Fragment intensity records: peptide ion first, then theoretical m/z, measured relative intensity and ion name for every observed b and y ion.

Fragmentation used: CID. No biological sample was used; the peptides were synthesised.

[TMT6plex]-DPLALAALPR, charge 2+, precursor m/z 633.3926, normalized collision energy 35
272.17 5 y2
345.20 70 b1
385.26 2 y3
442.25 2 b2
456.29 4 y4
527.33 12 y5
555.33 10 b3
640.41 7 y6
711.45 10 y7
739.46 12 b5
810.49 11 b6
824.54 3 y8
881.53 25 b7
921.59 100 y9
994.61 15 b8
1091.67 1 b9

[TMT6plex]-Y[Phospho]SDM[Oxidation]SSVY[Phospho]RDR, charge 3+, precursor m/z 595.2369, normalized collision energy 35
175.12 10 y1
223.63 2 y3 2+
290.15 3 y2
345.14 5 y4 2+
394.68 5 y5 2+
438.19 16 y6 2+
446.25 3 y3
473.20 9 b1
481.71 13 y7 2+
555.23 70 y8 2+
560.23 5 b2
656.26 2 y10 2+
675.26 100 b3
689.28 13 y4
747.78 47 b9 2+
788.35 7 y5
805.30 60 b10 2+
822.29 7 b4
875.38 2 y6
909.33 2 b5
962.41 1 y7

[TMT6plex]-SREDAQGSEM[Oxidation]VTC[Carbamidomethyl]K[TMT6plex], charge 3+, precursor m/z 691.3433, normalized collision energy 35
359.19 80 b4 2+
376.28 20 y1
530.76 20 b8 2+
536.31 40 y2
595.29 70 b9 2+
637.35 100 y3
668.80 70 b10 2+
718.34 30 b11 2+
736.42 40 y4
768.86 20 b12 2+
883.46 10 y5
1355.65 20 y10

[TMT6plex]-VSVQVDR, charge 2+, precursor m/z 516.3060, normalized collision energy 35
175.12 43 y1
290.15 2 y2
329.24 22 b1
389.21 3 y3
416.27 22 b2
515.34 6 b3
517.27 1 y4
616.34 8 y5
643.40 52 b4
703.37 44 y6
742.47 23 b5
857.49 100 b6

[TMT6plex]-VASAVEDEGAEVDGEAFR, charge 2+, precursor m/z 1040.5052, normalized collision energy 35
322.19 1 y2
329.24 11 b1
393.22 16 y3
400.28 13 b2
487.31 16 b3
522.27 1 y4
558.34 24 b4
579.29 100 y5
657.41 27 b5
694.32 8 y6
786.46 25 b6
793.38 17 y7
901.48 84 b7
922.43 8 y8
993.46 5 y9
1030.53 9 b8
1050.49 22 y10
1087.55 8 b9
1158.58 12 b10
1179.53 62 y11
1287.63 20 b11
1294.55 21 y12
1386.69 10 b12
1423.60 23 y13
1501.72 67 b13
1522.67 16 y14
1558.74 2 b14
1593.70 8 y15
1680.73 12 y16
1687.79 7 b15
1751.77 17 y17
1758.82 2 b16
1905.89 4 b17

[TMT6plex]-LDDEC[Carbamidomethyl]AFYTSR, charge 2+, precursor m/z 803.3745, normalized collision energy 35
262.15 1 y2
343.25 10 b1
363.20 3 y3
458.28 47 b2
526.26 6 y4
573.31 100 b3
574.74 11 y9 2+
673.33 12 y5
702.35 16 b4
744.37 9 y6
862.38 9 b5
904.40 20 y7
933.42 21 b6
1033.44 95 y8
1080.49 29 b7
1148.47 47 y9
1243.55 18 b8
1263.49 27 y10
1344.60 5 b9
1431.63 7 b10

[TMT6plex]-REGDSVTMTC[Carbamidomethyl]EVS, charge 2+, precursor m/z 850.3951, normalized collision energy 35
386.27 1 b1
487.76 1 b7 2+
515.31 1 b2
553.28 2 b8 2+
595.24 3 y5
603.80 3 b9 2+
683.82 6 b10 2+
687.36 22 b4
726.28 2 y6
748.34 100 b11 2+
774.39 3 b5
797.87 49 b12 2+
827.33 1 y7
873.46 4 b6
974.51 2 b7
1105.55 5 b8
1206.60 3 b9
1495.67 2 b11

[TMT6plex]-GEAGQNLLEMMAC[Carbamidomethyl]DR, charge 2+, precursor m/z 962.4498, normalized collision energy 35
287.19 6 b1
290.15 3 y2
416.23 50 b2
450.18 23 y3
487.27 26 b3
513.21 2 y8 2+
521.21 17 y4
544.29 18 b4
652.25 26 y5
672.35 35 b5
690.81 3 y11 2+
719.32 1 y12 2+
783.29 99 y6
786.39 78 b6
819.36 1 y14 2+
899.48 78 b7
912.34 51 y7
1012.56 61 b8
1025.42 46 y8
1138.51 29 y9
1141.61 100 b9
1252.55 34 y10
1272.65 43 b10
1380.61 10 y11
1403.69 28 b11
1437.63 37 y12
1474.72 18 b12
1508.67 47 y13
1634.75 4 b13
1637.71 6 y14
1749.78 55 b14

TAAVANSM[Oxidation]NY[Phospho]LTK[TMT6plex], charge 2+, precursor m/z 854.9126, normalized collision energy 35
244.13 2 b3
343.20 5 b4
376.28 100 y1
414.23 4 b5
477.32 29 y2
528.28 8 b6
547.76 6 y6 2+
590.41 30 y3
591.28 27 y7 2+
615.31 7 b7
648.30 14 y8 2+
683.82 50 y9 2+
733.35 38 y10 2+
762.35 7 b8
768.87 51 y11 2+
804.39 26 y12 2+
833.44 65 y4
876.39 6 b9
947.48 50 y5
1094.52 17 y6
1119.42 20 b10
1181.55 38 y7
1232.50 10 b11
1295.59 33 y8
1333.55 36 b12
1366.63 16 y9
1465.70 1 y10
1536.73 4 y11

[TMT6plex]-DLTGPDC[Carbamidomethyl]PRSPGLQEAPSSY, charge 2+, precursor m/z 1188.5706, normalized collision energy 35
345.20 10 b1
453.20 5 y4
458.28 10 b2
524.24 2 y5
559.33 15 b3
616.35 11 b4
664.83 2 b10 2+
713.40 2 b5
741.86 1 b12 2+
798.41 4 b13 2+
828.43 100 b6
862.44 9 b14 2+
926.96 42 b15 2+
962.48 69 b16 2+
988.46 12 b7
1011.00 4 b17 2+
1048.49 8 y10
1054.52 13 b18 2+
1085.51 1 b8
1098.03 10 b19 2+
1135.53 3 y11
1241.61 6 b9
1291.63 6 y12
1328.65 9 b10
1388.68 19 y13
1482.72 2 b12
1548.71 85 y14
1595.80 6 b13
1663.74 2 y15
1723.86 4 b14
1760.79 9 y16
1817.81 14 y17
1852.91 7 b15
1918.86 8 y18
1923.94 11 b16

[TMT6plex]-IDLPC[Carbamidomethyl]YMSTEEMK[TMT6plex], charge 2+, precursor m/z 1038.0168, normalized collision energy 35
343.25 7 b1
376.28 9 y1
458.28 100 b2
507.32 14 y2
571.37 38 b3
636.36 13 y3
668.42 3 b4
752.84 3 y10 2+
765.40 7 y4
809.38 1 y11 2+
828.45 6 b5
866.45 8 y5
953.48 21 y6
991.51 10 b6
1084.52 12 y7
1122.55 10 b7
1209.58 3 b8
1247.58 8 y8
1310.63 1 b9
1407.62 5 y9
1439.67 6 b10
1504.67 66 y10
1568.72 8 b11
1617.75 31 y11
1699.76 4 b12
1732.78 11 y12

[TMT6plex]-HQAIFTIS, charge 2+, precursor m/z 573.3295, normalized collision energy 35
219.13 4 y2
340.21 4 b4 2+
413.74 21 b5 2+
464.27 100 b6 2+
467.25 18 y4
520.81 75 b7 2+
566.32 7 b3
679.41 29 b4
826.48 18 b5
927.52 14 b6

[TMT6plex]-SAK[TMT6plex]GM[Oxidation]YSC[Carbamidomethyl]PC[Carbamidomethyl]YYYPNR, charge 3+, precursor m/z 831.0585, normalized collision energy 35
386.21 33 y3
549.28 33 y4
680.34 67 b8 2+
712.34 33 y5
808.89 100 b10 2+
890.42 33 b11 2+
971.95 67 b12 2+
1053.48 67 b13 2+
1132.49 100 y8

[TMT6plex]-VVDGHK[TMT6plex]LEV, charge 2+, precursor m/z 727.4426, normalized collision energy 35
329.24 18 b1
428.31 11 b2
513.79 1 y7 2+
543.33 100 b3
547.84 29 b6 2+
563.33 2 y8 2+
600.36 7 b4
604.38 25 b7 2+
668.90 56 b8 2+
717.47 10 y4
737.41 5 b5
854.53 6 y5
911.55 92 y6
1026.58 17 y7
1125.65 22 y8